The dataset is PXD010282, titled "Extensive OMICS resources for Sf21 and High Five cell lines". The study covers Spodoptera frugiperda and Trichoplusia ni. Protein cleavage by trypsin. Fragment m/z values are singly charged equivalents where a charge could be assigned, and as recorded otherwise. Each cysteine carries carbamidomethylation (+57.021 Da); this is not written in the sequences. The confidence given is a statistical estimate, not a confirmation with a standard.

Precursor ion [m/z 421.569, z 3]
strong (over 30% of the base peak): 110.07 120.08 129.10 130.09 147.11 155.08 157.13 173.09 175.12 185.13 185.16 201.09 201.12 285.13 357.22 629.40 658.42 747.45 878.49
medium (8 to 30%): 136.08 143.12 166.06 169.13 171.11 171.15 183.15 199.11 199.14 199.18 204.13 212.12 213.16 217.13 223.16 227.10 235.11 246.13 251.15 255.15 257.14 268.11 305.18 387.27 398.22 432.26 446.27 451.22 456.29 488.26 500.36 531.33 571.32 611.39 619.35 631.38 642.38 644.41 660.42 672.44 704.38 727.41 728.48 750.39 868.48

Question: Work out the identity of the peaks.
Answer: 147.11 is y1+, 660.42 is y5+, 747.45 is y6+, 878.49 is y7+, 201.09 is b2+, 129.10 is y1-H2O+, 130.09 is y1-NH3+, 173.09 is a2+, 357.22 is int(SLR), 488.26 is int(MSLR), 120.08 is imm(F)

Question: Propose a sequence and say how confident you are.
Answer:
1) AEAIMSLRPFK [very high, 99%]

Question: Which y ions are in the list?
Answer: y1, y5, y6 and y7.